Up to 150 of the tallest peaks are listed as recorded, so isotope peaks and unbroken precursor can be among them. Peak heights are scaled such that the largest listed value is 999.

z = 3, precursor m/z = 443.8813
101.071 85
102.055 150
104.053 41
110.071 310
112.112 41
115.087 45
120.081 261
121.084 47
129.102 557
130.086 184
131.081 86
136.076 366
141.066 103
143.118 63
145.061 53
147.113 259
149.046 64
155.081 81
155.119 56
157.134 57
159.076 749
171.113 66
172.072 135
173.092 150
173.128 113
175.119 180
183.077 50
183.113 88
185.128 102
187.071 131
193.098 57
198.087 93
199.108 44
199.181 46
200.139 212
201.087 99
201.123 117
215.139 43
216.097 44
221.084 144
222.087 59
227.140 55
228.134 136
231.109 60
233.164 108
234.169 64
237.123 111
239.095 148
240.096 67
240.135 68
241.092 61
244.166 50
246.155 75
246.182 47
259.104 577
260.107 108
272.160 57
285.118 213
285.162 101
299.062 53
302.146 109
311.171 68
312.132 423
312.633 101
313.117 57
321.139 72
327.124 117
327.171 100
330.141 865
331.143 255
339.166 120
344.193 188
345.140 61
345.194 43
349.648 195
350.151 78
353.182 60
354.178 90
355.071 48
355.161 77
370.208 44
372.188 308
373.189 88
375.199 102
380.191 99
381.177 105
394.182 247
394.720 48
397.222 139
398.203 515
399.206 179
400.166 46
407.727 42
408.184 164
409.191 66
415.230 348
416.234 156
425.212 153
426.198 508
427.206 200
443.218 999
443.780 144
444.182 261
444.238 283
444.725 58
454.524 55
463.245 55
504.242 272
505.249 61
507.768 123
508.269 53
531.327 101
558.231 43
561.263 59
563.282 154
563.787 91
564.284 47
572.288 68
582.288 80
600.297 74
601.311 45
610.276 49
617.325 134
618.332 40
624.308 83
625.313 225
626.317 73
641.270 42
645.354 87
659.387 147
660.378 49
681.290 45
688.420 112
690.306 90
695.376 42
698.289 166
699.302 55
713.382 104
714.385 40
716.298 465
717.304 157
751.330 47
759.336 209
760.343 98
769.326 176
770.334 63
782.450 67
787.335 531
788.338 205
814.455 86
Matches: {"DAEAEYNKYVK": "fairly high"}
Elemental formula: C59H88N14O21; Precursor mass error: -2.1 ppm; Cleavages seen: 5 of 10; Protein match: Na(+)-translocating NADH-quinone reductase subunit C (nqrC, A0A139L7D7); Protein positions: 70-80; Taxon: Bacteroides intestinalis; Measured neutral mass: 1328.622 Da; Residues whose order the peaks leave open: D1-A2, A4-E5, Y6-Y9
Fragment annotation: y1 147.113; y2 246.182; y6++ 407.727; y8++ 507.768; y9++ 572.288; b2 187.071; y1-H2O 129.102; y1-NH3 130.086; y7-H2O++ 463.245; y9-H2O++ 563.282; a2 159.076; imm E 102.055; imm Y 136.076; y8++ isotope 508.269; y9-H2O++ isotope 563.787; y9-H2O++ 2nd isotope 564.284
Likely also present: GTKPESLIEEAR (3+), giving y1 175.119; y2 246.155; y3 375.199; y4 504.242; b6 600.297; y5 617.325; b7 713.382

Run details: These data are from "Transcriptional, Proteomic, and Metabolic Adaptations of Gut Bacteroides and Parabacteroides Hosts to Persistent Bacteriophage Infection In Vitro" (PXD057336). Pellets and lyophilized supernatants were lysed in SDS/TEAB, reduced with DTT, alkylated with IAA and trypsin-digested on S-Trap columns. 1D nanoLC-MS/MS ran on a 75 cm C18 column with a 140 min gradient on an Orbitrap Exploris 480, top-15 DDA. The digestion used trypsin. Instrument = Orbitrap Exploris 480; fragmentation = HCD.